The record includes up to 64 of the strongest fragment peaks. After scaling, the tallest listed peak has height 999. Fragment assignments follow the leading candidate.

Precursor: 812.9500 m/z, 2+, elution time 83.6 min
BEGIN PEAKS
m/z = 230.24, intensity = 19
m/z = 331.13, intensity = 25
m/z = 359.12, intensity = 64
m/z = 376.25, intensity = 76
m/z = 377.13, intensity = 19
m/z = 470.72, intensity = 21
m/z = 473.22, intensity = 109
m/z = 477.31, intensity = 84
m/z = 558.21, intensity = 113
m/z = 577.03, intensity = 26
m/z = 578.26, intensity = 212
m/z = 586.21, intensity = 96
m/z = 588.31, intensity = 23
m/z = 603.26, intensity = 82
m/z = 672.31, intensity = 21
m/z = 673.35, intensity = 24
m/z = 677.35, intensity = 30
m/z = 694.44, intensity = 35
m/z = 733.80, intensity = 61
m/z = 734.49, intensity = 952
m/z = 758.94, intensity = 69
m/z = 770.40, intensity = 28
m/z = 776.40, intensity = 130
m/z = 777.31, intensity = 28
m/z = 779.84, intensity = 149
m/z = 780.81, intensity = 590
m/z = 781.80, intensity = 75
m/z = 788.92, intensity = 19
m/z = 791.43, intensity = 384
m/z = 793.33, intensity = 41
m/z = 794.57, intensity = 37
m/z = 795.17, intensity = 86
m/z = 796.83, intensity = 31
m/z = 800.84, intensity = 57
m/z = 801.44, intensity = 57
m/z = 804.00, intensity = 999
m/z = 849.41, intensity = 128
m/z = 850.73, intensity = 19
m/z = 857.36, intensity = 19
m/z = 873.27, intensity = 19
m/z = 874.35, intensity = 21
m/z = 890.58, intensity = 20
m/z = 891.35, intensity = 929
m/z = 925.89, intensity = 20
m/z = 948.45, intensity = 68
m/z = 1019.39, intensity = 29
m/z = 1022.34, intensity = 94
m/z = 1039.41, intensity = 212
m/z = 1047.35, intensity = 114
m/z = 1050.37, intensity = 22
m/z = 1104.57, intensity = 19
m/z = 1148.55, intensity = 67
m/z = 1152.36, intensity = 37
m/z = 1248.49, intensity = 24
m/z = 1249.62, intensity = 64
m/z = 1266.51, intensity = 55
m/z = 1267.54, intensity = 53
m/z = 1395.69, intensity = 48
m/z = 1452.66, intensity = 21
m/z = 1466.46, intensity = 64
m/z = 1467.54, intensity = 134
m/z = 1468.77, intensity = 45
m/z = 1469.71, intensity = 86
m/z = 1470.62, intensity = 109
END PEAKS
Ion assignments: y1 = 376.25, y2 = 477.31, y3 = 578.26, y4 = 677.35, y5 = 734.49, y6 = 849.41, y7 = 1039.41, y9 = 1266.51, b1 = 359.12, b2 = 473.22, b3 = 586.21, b4 = 776.40, b5 = 891.35, b6 = 948.45, b7 = 1047.35, b8 = 1148.55, b5-17 = 874.35, a1 = 331.13, a3 = 558.21, a7 = 1019.39, precursor-18^2 = 804.00, y1 iso1 = 377.13, b4 iso1 = 777.31, y9 iso1 = 1267.54
What it could be:
1) (tmt)-ENIW(kyn)DGVTTK(tmt)	0.90
Modifications: a TMT 6/10/11-plex tag on the N-terminus, oxidation to kynurenine on W4 and a TMT 6/10/11-plex tag on K10; Elemental formula: C66[13C]8H119N15[15N]2O23; Matched intensity: 62%; Bond coverage: 9 of 9; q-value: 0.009

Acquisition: The sample was sourced from Mus musculus. Sample details: strain: C57BL/6J background; material: hippocampus; time: postnatal day 20; extract: total proteome (phospho-enrichment flow-through), high-pH reversed-phase fraction; tmt mix: 5 control and 5 Ndr1/2 double knockout hippocampi; fraction: high-pH fraction 4. The proteins had been digested by trypsin. The instrument in this experiment was Orbitrap Eclipse; ions were fragmented by CID. Low-resolution MS/MS; allow 0.5 m/z on fragment masses.